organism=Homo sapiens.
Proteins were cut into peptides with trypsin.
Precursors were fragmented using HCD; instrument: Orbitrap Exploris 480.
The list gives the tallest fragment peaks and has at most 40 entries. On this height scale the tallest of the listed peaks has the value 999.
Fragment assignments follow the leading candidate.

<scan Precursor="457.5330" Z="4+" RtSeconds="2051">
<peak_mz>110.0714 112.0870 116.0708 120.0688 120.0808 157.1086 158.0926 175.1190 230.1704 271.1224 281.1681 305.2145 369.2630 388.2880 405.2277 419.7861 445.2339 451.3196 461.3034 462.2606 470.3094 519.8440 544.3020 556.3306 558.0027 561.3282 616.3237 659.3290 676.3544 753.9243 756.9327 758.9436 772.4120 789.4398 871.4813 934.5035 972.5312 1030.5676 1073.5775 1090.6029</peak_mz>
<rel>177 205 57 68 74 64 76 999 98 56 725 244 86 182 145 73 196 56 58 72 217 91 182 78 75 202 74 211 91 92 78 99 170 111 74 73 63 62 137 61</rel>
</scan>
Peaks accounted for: 112.0870 is Imm-R-17, 157.1086 is y1-18, 158.0926 is y1-17, 175.1190 is y1, 281.1681 is y4^2, 305.2145 is intact tag, 369.2630 is b1^2, 419.7861 is b2^2, 445.2339 is y3-17, 461.3034 is b3-18^2, 462.2606 is y3, 470.3094 is b3^2, 519.8440 is b4^2, 544.3020 is y4-17, 561.3282 is y4, 659.3290 is y5-17, 676.3544 is y5, 772.4120 is y6-17, 789.4398 is y6, 871.4813 is y7-17, 972.5312 is y8-17, 1073.5775 is y9-17, 1090.6029 is y9
Shortlist:
1. [+304.2071]-K[+304.2071]TTVLDVMRR - very strong, 99%
Modified residues: a TMTpro tag on the N-terminus and a TMTpro tag on K1 | Chemical formula: C67[13C]14H145N19[15N]4O21S | Monoisotopic mass: 1826.1057 Da | Intensity explained: 74% | Bonds covered: 8 of 9 | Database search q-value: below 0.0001 | Measured neutral mass: 1826.103 Da | Residues the ladder does not order: M8-R9